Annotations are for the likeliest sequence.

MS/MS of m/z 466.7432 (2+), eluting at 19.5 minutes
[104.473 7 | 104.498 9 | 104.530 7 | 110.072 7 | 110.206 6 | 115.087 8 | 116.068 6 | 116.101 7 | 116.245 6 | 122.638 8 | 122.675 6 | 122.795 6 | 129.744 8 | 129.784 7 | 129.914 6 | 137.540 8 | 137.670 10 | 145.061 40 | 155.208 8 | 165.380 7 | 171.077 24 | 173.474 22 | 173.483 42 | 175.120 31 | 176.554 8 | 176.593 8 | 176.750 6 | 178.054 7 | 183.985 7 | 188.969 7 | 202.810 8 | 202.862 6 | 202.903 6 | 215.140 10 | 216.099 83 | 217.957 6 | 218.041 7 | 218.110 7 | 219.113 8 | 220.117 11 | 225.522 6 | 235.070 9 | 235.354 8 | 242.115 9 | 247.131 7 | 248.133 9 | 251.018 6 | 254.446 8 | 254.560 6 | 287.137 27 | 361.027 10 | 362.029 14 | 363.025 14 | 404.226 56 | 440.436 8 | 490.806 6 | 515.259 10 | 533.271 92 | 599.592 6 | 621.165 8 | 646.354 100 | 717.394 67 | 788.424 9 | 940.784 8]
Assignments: y1+ +R 175.120, y4+ +TAG 404.226, y5+ +E 533.271, y6+ +L 646.354, y7+ +A 717.394, y8+ +A 788.424, b2+ +SG 145.061, b3+ +A 216.099, b4+ +A 287.137, y5-H2O+ 515.259
Top hit: SGAALETAGR
Confidence: 99%
Theoretical neutral mass: 931.4723 Da; Precursor error: -0.5 ppm; Matched intensity: 52%; Bond coverage: 6 of 9; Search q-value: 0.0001; Taxon: Nitratidesulfovibrio vulgaris

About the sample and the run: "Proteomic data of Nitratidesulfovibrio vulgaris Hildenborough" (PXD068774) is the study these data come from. The sample comes from Nitratidesulfovibrio vulgaris str. Hildenborough. Protein digestion was performed with trypsin. The instrument was Orbitrap Fusion, and the fragmentation method was HCD.